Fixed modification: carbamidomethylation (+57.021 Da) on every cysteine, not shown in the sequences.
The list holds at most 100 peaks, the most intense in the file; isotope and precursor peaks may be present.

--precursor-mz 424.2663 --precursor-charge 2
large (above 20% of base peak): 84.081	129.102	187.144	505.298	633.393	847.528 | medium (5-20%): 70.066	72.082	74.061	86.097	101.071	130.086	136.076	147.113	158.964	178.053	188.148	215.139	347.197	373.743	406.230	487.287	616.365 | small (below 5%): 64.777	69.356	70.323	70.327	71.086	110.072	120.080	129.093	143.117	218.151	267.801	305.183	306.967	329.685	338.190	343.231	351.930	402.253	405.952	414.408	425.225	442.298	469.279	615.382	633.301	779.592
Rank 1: TIKVTSAK
Est. probability: 0.99
Modifications: none
Chemical formula: C37H70N10O12
Error: +0.7 ppm
Backbone bonds with an ion: 7 of 7
Measured neutral mass: 846.518 Da
Order not fixed by the main ion series: none
Peak labels: 72.08 = Imm-V; 74.06 = a1; 84.08 = Imm-K-NH3; 86.10 = Imm-L/I; 129.10 = y1-H2O; 130.09 = y1-NH3; 147.11 = y1; 187.14 = a2; 188.15 = a2 M+1; 215.14 = b2; 218.15 = y2; 305.18 = y3; 343.23 = b3; 373.74 = y7 2+; 406.23 = y4; 442.30 = b4; 487.29 = y5-H2O; 505.30 = y5; 615.38 = y6-H2O; 616.37 = y6-NH3; 633.39 = y6; 847.53 = precursor

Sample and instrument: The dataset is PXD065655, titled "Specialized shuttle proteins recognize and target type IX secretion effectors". Biological source: Flavobacterium johnsoniae. Sample conditions: strain: CJ1827 (streptomycin-resistant derivative of ATCC 17061); material: cell lysate; medium: Casitone Yeast Extract (CYE); extract: anti-GFP co-immunoprecipitation after DSSO cross-linking. The peptides come from proteins digested with trypsin. MS instrument: Q Exactive Plus. Note that fragments of known charge are reported as if singly charged.